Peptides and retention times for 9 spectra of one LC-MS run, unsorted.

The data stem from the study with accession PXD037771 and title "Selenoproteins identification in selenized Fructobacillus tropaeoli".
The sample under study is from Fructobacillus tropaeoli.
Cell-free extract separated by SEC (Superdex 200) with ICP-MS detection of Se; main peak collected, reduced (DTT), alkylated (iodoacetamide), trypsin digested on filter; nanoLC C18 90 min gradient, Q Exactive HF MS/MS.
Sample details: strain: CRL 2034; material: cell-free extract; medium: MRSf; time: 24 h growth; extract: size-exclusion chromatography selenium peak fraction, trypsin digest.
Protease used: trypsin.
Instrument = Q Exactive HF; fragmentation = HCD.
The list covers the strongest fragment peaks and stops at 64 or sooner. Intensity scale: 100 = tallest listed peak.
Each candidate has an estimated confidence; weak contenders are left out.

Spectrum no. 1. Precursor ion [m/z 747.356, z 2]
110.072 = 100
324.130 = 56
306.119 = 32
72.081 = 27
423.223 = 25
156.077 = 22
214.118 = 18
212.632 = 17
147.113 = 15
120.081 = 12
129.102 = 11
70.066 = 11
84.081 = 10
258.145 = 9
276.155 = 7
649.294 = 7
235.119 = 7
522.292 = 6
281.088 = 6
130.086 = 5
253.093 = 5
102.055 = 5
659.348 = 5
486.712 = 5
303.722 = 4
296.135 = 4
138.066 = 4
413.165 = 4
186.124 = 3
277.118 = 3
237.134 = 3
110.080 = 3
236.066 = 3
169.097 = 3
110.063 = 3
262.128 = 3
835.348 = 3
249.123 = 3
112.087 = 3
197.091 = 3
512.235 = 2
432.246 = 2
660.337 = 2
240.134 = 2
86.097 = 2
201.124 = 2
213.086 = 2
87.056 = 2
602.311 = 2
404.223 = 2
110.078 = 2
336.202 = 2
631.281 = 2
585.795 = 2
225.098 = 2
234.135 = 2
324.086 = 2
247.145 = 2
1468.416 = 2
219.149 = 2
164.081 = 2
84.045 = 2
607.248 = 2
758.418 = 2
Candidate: ADHPDAEVHVFEK
How sure: 99%
Assigned peaks:
147.113  y1
276.155  y2
423.223  y3
522.292  y4
659.348  y5
758.418  y6
585.795  y10^2+
324.130  b3
607.248  b6
486.712  b9^2+
129.102  y1-H2O
130.086  y1-NH3
258.145  y2-H2O
306.119  b3-H2O
296.135  a3
213.086  int PD
219.149  int VF-CO
225.098  int DH-CO
235.119  int HP
237.134  int VH
247.145  int VF
249.123  int FE-CO
253.093  int DH
277.118  int FE
336.202  int VHV
413.165  int PDAE
512.235  int PDAEV
649.294  int PDAEVH
70.066  imm. P
72.081  imm. V
84.045  imm. E-H2O
84.081  imm. K-NH3
102.055  imm. E
110.072  imm. H
120.081  imm. F
Retention time: 33.6 min

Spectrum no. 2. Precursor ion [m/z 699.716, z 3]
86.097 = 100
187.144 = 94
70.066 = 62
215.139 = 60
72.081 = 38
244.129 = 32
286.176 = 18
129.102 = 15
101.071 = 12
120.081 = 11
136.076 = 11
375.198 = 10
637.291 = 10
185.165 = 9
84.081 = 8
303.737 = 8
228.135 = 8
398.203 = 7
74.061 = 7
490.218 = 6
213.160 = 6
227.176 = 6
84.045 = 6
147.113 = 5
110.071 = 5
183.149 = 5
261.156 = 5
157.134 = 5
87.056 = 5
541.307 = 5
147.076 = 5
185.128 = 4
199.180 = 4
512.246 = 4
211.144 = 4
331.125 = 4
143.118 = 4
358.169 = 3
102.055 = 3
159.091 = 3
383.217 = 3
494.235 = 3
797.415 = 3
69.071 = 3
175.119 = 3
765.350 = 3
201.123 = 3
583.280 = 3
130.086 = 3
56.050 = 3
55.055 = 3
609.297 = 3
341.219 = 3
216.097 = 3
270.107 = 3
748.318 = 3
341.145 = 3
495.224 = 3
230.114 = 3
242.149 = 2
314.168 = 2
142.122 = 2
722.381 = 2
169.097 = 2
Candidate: TIAPGDKNPIILVQFDNNK
How sure: 99%
Assigned peaks:
147.113  y1
74.061  y1^2+
261.156  y2
375.198  y3
490.218  y4
637.291  y5
765.350  y6
215.139  b2
286.176  b3
797.415  b8
129.102  y1-H2O
130.086  y1-NH3
244.129  y2-NH3
358.169  y3-NH3
748.318  y6-NH3
187.144  a2
157.134  int IA-CO
169.097  int AP
183.149  int PI-CO
185.128  int IA
185.165  int LV-CO
199.180  int II-CO
211.144  int PI
213.160  int LV
227.176  int II
228.135  int VQ
270.107  int PGD
341.145  int APGD
341.219  int LVQ
398.203  int PGDK
512.246  int PGDKN
609.297  int PGDKNP
70.066  imm. P
72.081  imm. V
84.045  imm. Q-NH3
84.081  imm. K-NH3
86.097  imm. L/I
87.056  imm. N
101.071  imm. Q
120.081  imm. F
Retention time: 52.7 min

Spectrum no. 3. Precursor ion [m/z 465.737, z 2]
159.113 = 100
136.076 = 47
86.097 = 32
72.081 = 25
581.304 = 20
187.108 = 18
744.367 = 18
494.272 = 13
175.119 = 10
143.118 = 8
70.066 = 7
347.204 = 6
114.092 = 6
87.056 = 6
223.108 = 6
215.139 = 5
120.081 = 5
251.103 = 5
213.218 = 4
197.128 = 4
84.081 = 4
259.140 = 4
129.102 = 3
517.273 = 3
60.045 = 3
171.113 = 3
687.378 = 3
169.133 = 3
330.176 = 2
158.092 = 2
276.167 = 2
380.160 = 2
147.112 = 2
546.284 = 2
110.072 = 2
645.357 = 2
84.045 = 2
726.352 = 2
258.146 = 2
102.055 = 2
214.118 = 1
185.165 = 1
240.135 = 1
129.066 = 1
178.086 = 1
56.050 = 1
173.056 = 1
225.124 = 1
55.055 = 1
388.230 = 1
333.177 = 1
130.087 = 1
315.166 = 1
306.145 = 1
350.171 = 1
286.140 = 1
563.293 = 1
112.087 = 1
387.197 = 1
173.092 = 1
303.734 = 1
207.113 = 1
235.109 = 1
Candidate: SVYSFATR
How sure: 99%
Assigned peaks:
175.119  y1
276.167  y2
347.204  y3
494.272  y4
581.304  y5
744.367  y6
187.108  b2
350.171  b3
158.092  y1-NH3
259.140  y2-NH3
330.176  y3-NH3
563.293  y5-H2O
726.352  y6-H2O
60.045  a1
159.113  a2
173.092  int AT
207.113  int SF-CO
223.108  int YS-CO
235.109  int SF
251.103  int YS
306.145  int SFA
72.081  imm. V
112.087  imm. R-NH3
120.081  imm. F
136.076  imm. Y
Retention time: 38.2 min

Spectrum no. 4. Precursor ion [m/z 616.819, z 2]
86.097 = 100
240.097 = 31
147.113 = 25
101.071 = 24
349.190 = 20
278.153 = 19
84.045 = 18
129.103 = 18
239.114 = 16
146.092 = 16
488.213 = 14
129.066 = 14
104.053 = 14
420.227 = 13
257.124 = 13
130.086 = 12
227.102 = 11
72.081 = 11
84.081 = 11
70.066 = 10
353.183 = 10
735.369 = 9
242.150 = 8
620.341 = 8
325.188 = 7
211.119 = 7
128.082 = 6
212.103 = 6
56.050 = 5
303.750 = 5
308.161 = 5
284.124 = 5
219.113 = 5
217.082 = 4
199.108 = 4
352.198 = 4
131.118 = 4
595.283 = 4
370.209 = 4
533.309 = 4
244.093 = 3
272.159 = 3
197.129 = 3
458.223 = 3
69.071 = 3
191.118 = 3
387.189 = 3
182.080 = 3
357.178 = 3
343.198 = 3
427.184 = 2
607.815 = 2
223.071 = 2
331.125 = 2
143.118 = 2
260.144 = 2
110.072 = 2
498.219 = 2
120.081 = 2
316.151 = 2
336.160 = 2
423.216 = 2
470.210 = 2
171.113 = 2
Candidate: QQIQDSLAAMK
How sure: 99%
Assigned peaks:
147.113  y1
278.153  y2
349.190  y3
420.227  y4
533.309  y5
620.341  y6
735.369  y7
257.124  b2
370.209  b3
129.103  y1-H2O
130.086  y1-NH3
260.144  y2-H2O
423.216  y8-H2O^2+
239.114  b2-H2O
240.097  b2-NH3
352.198  b3-H2O
353.183  b3-NH3
595.283  b5-H2O
101.071  a1
607.815  prec-H2O^2+
242.150  int QI
244.093  int QD
272.159  int SLA
316.151  int DSL
331.125  int QDS
343.198  int SLAA
357.178  int IQD
387.189  int DSLA
84.045  imm. Q-NH3
84.081  imm. K-NH3
86.097  imm. L/I
104.053  imm. M
Retention time: 39.9 min

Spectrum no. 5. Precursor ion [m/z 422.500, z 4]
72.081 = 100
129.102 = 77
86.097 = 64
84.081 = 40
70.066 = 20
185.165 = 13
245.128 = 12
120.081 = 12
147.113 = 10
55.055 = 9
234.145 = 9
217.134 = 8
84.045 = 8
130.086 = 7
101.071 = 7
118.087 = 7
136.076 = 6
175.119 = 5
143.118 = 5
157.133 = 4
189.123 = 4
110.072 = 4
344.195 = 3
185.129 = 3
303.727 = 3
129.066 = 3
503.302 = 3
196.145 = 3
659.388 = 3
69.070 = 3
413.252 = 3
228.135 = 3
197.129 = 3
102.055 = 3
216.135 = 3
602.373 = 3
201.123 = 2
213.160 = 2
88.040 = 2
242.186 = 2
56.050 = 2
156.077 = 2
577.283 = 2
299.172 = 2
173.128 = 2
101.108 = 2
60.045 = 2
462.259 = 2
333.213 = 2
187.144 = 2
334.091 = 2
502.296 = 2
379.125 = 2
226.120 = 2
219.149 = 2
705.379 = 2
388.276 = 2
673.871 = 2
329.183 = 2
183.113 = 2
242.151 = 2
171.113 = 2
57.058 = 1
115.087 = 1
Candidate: VIKPFVQGIKDEVSK
How sure: 99%
Assigned peaks:
147.113  y1
234.145  y2
333.213  y3
462.259  y4
577.283  y5
705.379  y6
673.871  y12^2+
213.160  b2
129.102  y1-H2O
130.086  y1-NH3
216.135  y2-H2O
185.165  a2
143.118  int GI-CO
171.113  int GI
217.134  int PF-CO
228.135  int VQ
242.186  int IK
245.128  int PF
299.172  int QGI
344.195  int PFV
60.045  imm. S
70.066  imm. P
72.081  imm. V
84.045  imm. E-H2O
84.081  imm. K-NH3
86.097  imm. L/I
88.040  imm. D
101.071  imm. Q
101.108  imm. K
102.055  imm. E
120.081  imm. F
Retention time: 43.4 min

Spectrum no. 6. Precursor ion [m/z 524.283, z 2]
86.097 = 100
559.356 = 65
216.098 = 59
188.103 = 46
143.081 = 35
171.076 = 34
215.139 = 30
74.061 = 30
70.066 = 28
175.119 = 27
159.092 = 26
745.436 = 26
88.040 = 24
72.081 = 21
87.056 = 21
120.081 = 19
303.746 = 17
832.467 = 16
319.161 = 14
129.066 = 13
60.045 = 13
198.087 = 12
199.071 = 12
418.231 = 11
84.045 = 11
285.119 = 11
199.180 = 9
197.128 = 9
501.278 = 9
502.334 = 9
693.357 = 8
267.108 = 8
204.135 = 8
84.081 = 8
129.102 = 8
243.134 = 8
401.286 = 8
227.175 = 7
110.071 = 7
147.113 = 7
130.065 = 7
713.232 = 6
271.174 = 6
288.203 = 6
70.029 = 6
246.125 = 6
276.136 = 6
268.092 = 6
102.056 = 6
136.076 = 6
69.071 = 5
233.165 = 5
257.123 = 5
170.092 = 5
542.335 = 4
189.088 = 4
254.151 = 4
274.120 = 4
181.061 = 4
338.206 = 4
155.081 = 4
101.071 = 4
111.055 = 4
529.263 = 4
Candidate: NTSWGTLIR
How sure: 99%
Assigned peaks:
175.119  y1
288.203  y2
401.286  y3
502.334  y4
559.356  y5
745.436  y6
832.467  y7
216.098  b2
271.174  y2-NH3
542.335  y5-NH3
198.087  b2-H2O
199.071  b2-NH3
285.119  b3-H2O
87.056  a1
188.103  a2
171.076  int TS-H2O
189.088  int TS
197.128  int TL-H2O
199.180  int LI-CO
215.139  int TL
227.175  int LI
246.125  int SW-CO
274.120  int SW
60.045  imm. S
74.061  imm. T
86.097  imm. L/I
159.092  imm. W
Retention time: 47.6 min

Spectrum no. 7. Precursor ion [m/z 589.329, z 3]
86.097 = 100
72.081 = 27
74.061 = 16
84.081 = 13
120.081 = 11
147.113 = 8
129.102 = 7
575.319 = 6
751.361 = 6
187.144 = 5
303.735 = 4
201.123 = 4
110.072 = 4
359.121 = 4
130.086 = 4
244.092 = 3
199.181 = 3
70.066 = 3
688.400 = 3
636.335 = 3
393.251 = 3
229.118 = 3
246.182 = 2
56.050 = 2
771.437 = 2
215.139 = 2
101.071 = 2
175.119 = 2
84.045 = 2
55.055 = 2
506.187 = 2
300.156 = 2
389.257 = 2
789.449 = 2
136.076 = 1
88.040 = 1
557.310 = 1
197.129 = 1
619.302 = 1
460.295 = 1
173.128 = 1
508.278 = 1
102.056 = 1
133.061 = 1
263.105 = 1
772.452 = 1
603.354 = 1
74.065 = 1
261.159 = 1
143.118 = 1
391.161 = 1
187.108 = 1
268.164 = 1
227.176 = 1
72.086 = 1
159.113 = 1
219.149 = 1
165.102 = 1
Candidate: KFLADITLLDQDFVK
How sure: 99%
Assigned peaks:
147.113  y1
74.061  y1^2+
246.182  y2
393.251  y3
197.129  y3^2+
508.278  y4
636.335  y5
751.361  y6
389.257  b3
460.295  b4
575.319  b5
688.400  b6
789.449  b7
129.102  y1-H2O
130.086  y1-NH3
619.302  y5-NH3
557.310  b5-H2O
771.437  b7-H2O
187.144  int IT-CO
199.181  int LL-CO
201.123  int DI-CO
215.139  int IT
227.176  int LL
229.118  int DI
244.092  int DQ
261.159  int FL
263.105  int DF
300.156  int LAD
359.121  int DQD
391.161  int QDF
506.187  int DQDF
72.081  imm. V
84.045  imm. Q-NH3
84.081  imm. K-NH3
86.097  imm. L/I
88.040  imm. D
101.071  imm. Q
120.081  imm. F
Retention time: 65.0 min

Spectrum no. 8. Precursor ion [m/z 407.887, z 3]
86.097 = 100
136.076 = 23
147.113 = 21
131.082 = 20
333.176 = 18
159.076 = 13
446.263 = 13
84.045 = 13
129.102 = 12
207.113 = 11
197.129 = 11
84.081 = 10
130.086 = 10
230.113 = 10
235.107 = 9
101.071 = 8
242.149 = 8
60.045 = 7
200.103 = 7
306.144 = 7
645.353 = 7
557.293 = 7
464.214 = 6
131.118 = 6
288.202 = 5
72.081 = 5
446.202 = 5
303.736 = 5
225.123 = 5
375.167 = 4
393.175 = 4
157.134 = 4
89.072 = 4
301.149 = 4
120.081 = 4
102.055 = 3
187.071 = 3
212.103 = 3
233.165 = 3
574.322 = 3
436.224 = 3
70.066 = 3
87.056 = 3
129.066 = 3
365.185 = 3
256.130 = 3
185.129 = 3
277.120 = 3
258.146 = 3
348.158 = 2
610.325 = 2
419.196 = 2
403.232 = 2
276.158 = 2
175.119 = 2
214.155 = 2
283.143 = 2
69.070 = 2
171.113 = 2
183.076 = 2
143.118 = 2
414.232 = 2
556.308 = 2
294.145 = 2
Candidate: SAAYALAQIGEK
How sure: 99%
Assigned peaks:
147.113  y1
276.158  y2
333.176  y3
446.263  y4
574.322  y5
645.353  y6
159.076  b2
230.113  b3
393.175  b4
464.214  b5
129.102  y1-H2O
130.086  y1-NH3
258.146  y2-H2O
556.308  y5-H2O
557.293  y5-NH3
212.103  b3-H2O
375.167  b4-H2O
446.202  b5-H2O
60.045  a1
131.082  a2
143.118  int IG-CO
157.134  int AL-CO
171.113  int IG
185.129  int AL
187.071  int GE
200.103  int AQ
207.113  int AY-CO
214.155  int QI-CO
235.107  int AY
242.149  int QI
306.144  int AAY
84.045  imm. E-H2O
84.081  imm. K-NH3
86.097  imm. L/I
101.071  imm. Q
102.055  imm. E
136.076  imm. Y
Retention time: 43.4 min

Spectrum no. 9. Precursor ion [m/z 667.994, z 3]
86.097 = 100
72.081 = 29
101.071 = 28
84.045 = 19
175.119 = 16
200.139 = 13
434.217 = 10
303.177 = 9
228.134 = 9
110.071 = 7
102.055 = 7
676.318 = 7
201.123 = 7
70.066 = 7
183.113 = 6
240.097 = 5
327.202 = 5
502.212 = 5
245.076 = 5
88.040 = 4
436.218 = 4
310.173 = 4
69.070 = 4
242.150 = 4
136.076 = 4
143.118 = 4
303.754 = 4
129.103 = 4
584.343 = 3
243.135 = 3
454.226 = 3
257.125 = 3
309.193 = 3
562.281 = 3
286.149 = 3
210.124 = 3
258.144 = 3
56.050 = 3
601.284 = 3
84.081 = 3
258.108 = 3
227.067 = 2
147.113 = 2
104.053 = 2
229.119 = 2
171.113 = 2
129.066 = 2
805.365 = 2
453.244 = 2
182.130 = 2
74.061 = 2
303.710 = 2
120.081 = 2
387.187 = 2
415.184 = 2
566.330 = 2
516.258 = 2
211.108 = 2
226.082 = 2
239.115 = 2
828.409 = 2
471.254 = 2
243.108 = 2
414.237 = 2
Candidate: QVVSGLEDIQQENQMQR
How sure: 99%
Assigned peaks:
175.119  y1
303.177  y2
434.217  y3
562.281  y4
676.318  y5
805.365  y6
228.134  b2
327.202  b3
414.237  b4
471.254  b5
584.343  b6
828.409  b8
286.149  y2-NH3
210.124  b2-H2O
211.108  b2-NH3
309.193  b3-H2O
310.173  b3-NH3
453.244  b5-H2O
454.226  b5-NH3
566.330  b6-H2O
101.071  a1
200.139  a2
143.118  int GL-CO
171.113  int GL
201.123  int DI-CO
227.067  int ED-H2O
229.119  int DI
240.097  int QE-H2O
242.150  int IQ
243.108  int NQ
243.135  int LE
245.076  int ED
257.125  int QQ
258.108  int QE
258.144  int SGL
387.187  int SGLE
415.184  int GLED
72.081  imm. V
84.045  imm. E-H2O
86.097  imm. L/I
88.040  imm. D
102.055  imm. E
104.053  imm. M
Retention time: 43.7 min